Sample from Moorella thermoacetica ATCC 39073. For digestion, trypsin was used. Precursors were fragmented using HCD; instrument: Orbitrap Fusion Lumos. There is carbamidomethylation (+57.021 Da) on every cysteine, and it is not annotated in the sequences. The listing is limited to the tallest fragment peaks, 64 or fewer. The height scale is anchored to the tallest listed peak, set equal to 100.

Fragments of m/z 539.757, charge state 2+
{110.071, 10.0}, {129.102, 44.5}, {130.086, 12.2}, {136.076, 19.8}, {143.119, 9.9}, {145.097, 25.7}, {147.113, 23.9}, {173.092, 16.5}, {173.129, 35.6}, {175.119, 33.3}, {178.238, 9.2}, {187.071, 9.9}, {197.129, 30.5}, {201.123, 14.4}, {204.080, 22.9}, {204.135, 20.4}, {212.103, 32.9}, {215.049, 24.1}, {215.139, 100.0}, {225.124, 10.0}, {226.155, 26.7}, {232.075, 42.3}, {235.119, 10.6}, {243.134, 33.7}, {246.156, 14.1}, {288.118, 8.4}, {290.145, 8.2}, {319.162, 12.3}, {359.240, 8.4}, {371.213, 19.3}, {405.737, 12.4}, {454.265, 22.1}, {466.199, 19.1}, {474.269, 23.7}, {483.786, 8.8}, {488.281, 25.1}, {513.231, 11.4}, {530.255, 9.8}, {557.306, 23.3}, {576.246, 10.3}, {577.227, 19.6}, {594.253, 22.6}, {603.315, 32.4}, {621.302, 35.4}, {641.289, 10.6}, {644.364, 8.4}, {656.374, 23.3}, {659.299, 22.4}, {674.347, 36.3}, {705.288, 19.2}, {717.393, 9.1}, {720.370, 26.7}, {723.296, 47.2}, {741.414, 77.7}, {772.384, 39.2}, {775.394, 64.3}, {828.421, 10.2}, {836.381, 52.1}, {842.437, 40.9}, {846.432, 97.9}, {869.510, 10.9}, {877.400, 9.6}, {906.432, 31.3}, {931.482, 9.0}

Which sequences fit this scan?
1. EILEQM[Oxidation]DGK: confident, 99%

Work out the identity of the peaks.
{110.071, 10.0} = none, {129.102, 44.5} = y1-18, {130.086, 12.2} = y1-17, {136.076, 19.8} = none, {143.119, 9.9} = none, {145.097, 25.7} = none, {147.113, 23.9} = y1, {173.092, 16.5} = none, {173.129, 35.6} = none, {175.119, 33.3} = none, {178.238, 9.2} = none, {187.071, 9.9} = none, {197.129, 30.5} = none, {201.123, 14.4} = none, {204.080, 22.9} = none, {204.135, 20.4} = y2, {212.103, 32.9} = none, {215.049, 24.1} = none, {215.139, 100.0} = a2, {225.124, 10.0} = b2-18, {226.155, 26.7} = none, {232.075, 42.3} = none, {235.119, 10.6} = none, {243.134, 33.7} = b2, {246.156, 14.1} = none, {288.118, 8.4} = none, {290.145, 8.2} = none, {319.162, 12.3} = y3, {359.240, 8.4} = none, {371.213, 19.3} = none, {405.737, 12.4} = none, {454.265, 22.1} = none, {466.199, 19.1} = y4, {474.269, 23.7} = none, {483.786, 8.8} = none, {488.281, 25.1} = none, {513.231, 11.4} = none, {530.255, 9.8} = y5-64, {557.306, 23.3} = none, {576.246, 10.3} = y5-18, {577.227, 19.6} = y5-17, {594.253, 22.6} = y5, {603.315, 32.4} = none, {621.302, 35.4} = none, {641.289, 10.6} = none, {644.364, 8.4} = none, {656.374, 23.3} = none, {659.299, 22.4} = y6-64, {674.347, 36.3} = none, {705.288, 19.2} = y6-18, {717.393, 9.1} = none, {720.370, 26.7} = none, {723.296, 47.2} = y6, {741.414, 77.7} = none, {772.384, 39.2} = y7-64, {775.394, 64.3} = none, {828.421, 10.2} = none, {836.381, 52.1} = y7, {842.437, 40.9} = none, {846.432, 97.9} = none, {869.510, 10.9} = none, {877.400, 9.6} = none, {906.432, 31.3} = none, {931.482, 9.0} = none
Apparently also in the isolation window: ACATADEIAR, charge 2, m/z 539.25; its peaks: 175.119 y1, 232.075 b2, 246.156 y2, 359.240 y3, 488.281 y4, 603.315 y5, 674.347 y6, 775.394 y7, 846.432 y8